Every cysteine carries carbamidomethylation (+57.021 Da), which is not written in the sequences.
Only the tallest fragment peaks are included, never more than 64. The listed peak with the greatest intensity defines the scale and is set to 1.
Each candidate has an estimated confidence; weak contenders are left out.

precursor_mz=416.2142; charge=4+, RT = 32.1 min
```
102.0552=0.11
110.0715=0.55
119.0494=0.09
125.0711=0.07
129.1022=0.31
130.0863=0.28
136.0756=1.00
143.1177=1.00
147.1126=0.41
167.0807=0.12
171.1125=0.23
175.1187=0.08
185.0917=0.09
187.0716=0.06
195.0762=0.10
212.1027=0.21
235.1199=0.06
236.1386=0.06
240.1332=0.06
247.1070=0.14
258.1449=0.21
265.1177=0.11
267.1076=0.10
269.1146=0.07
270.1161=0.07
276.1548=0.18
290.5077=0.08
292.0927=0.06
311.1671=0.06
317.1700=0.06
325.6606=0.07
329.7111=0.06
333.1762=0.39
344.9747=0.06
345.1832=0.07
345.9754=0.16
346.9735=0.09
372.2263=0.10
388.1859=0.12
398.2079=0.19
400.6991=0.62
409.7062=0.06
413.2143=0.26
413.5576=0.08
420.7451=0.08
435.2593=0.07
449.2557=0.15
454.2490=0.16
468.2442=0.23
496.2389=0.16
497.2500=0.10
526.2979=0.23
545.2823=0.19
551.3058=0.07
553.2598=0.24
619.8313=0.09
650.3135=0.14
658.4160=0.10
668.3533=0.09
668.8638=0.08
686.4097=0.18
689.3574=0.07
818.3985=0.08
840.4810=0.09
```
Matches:
* DPNPHVRPVPGYGEK: 99%
Elemental formula: C74H112N22O22; Monoisotopic mass: 1660.8322 Da; Error: -2.7 ppm; Intensity explained: 44%; Neutral mass: 1660.828 Da; Residues the ladder does not order: D1-P4, V6-V9
Assignments: imm Y (136.0756), imm H (110.0715), y_1 (147.1126), y_3 (333.1762), y_1-H2O (129.1022), y_1-NH3 (130.0863), y_5 (553.2598), y_2-H2O (258.1449), PNPHV internal (545.2823), PHVRPV internal (686.4097), y_2 (276.1548), y_4 (496.2389), y_6 (650.3135), imm E (102.0552), b_2-H2O (195.0762), a_2 (185.0917), y_11^2 (619.8313), y_11^3 (413.5576), y_10^2 (551.3058), y_6^2 (325.6606)

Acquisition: The proteins had been digested by trypsin. How were the spectra acquired? On Q Exactive HF, using HCD.